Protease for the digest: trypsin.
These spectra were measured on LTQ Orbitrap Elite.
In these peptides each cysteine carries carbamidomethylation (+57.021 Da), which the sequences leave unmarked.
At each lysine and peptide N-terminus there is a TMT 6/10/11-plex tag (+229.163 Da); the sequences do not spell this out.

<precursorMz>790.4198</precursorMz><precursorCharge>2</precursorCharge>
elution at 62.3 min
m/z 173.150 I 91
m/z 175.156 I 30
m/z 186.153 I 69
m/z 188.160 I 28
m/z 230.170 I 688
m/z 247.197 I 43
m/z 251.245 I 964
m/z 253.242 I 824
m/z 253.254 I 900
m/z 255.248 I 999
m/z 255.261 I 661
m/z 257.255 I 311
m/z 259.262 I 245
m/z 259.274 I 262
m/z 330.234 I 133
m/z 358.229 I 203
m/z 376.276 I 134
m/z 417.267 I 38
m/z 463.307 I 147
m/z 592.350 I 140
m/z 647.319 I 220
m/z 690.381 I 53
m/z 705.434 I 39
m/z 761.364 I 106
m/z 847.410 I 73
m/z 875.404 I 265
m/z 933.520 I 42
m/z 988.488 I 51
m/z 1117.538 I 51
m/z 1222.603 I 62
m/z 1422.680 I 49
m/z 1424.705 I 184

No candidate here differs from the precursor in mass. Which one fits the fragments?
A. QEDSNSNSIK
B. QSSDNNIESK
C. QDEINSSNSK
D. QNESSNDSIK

QSSDNNIESK, listed as B. Tally of matched b and y ions: 3 for A, 12 for B, 5 for C and 3 for D.

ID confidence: 0.99
Explained peaks: 230.170 = intact tag | 330.234 = a1 | 358.229 = b1 | 376.276 = y1 | 417.267 = a2 | 463.307 = y2 | 592.350 = y3 | 647.319 = b4 | 705.434 = y4 | 761.364 = b5 | 847.410 = a6 | 875.404 = b6 | 933.520 = y6 | 988.488 = b7 | 1117.538 = b8 | 1222.603 = y9